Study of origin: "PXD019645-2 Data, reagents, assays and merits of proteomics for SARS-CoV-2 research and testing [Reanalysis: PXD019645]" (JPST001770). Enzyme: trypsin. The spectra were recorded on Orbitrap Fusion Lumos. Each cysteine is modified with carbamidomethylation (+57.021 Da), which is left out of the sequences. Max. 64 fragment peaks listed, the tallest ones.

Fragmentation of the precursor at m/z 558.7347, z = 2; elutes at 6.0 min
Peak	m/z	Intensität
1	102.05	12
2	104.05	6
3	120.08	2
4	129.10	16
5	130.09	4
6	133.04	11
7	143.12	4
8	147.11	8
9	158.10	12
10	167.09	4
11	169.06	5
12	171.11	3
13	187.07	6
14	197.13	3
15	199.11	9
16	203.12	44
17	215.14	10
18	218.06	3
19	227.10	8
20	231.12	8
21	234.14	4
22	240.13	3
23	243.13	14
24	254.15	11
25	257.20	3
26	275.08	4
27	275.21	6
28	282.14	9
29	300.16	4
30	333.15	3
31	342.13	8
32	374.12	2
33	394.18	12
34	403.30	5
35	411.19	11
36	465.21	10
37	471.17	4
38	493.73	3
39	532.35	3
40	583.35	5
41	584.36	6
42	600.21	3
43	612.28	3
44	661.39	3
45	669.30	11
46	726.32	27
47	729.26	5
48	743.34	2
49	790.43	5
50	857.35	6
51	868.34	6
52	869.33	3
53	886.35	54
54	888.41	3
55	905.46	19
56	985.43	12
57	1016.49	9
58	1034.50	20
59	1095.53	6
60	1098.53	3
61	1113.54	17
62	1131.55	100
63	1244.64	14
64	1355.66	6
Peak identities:
104.05	Imm-M
120.08	Imm-F
129.10	y1-H2O
130.09	y1-NH3
133.04	Imm-C(cam)
147.11	y1
203.12	a2
231.12	b2
234.14	y2
275.08	int. CGG
333.15	int. GGFA
394.18	y3
465.21	y4
612.28	y5
669.30	y6
726.32	y7
868.34	y8-H2O
869.33	y8-NH3
886.35	y8
Peptide call: MVCGGFACSK
Conf.: 99%
PTMs: only the fixed ones
Share of listed intensity explained: 37%
Backbone bonds with an ion: 8 of 9
Stretches of unproven order: M1-V2